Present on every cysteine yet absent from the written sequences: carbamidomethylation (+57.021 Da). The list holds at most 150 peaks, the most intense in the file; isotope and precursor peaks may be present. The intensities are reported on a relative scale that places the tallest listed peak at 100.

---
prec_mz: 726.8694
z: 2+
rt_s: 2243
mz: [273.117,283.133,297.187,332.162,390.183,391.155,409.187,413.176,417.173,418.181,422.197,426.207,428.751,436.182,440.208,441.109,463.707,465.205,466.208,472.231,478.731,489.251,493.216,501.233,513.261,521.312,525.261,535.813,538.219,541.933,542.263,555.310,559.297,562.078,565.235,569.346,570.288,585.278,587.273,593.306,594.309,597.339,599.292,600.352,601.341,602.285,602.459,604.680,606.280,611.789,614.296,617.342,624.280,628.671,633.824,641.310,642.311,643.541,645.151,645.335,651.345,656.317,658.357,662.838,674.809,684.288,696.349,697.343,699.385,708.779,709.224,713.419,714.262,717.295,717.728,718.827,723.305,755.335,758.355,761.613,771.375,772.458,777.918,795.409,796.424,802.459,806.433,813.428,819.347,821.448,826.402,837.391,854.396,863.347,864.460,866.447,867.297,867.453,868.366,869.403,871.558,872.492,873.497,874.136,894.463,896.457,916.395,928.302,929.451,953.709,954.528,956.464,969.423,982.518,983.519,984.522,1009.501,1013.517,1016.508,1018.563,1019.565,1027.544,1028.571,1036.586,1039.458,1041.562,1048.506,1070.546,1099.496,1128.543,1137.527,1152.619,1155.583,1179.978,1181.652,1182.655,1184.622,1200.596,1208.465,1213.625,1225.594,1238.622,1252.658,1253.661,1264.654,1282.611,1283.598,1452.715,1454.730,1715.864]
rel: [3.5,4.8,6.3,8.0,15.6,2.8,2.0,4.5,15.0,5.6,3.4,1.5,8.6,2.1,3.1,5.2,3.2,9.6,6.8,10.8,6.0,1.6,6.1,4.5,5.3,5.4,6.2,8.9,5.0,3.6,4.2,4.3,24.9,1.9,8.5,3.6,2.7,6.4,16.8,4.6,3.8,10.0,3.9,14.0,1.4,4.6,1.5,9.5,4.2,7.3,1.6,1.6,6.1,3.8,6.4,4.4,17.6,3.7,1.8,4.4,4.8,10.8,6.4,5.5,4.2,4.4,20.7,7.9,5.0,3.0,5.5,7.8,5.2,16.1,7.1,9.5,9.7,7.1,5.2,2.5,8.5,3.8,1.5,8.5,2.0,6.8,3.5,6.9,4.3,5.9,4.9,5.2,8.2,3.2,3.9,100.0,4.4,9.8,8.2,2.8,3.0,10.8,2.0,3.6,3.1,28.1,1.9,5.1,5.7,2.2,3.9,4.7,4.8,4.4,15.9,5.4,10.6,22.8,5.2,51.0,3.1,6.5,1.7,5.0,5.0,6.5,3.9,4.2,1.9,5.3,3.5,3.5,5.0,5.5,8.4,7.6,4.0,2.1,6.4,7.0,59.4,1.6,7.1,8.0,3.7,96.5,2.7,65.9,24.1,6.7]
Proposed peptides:
1. AVGPDFPLMVGVGGH | confident
Modified residues: none | Calculated monoisotopic mass: 1451.7231 Da | Precursor error: +0.8 ppm | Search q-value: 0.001 | Order not shown by the fragments: A1-V2, P7-L8, M9-V10, G11-H15
Fragment matches: {"417.173": "internal GPDF", "422.197": "b5-H2O", "426.207": "y5", "440.208": "b5", "489.251": "internal FPLM", "570.288": "internal PDFPL", "587.273": "b6", "597.339": "internal PLMVGV", "656.317": "y7", "866.447": "y9", "867.453": "y9 M+1", "1009.501": "b10-H2O", "1013.517": "y10", "1128.543": "y11", "1225.594": "y12", "1282.611": "y13", "1452.715": "precursor"}

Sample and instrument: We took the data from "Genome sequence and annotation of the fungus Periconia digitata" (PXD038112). The biological source of the sample is Periconia digitata. The digesting enzyme was trypsin. MS/MS acquired on timsTOF Pro.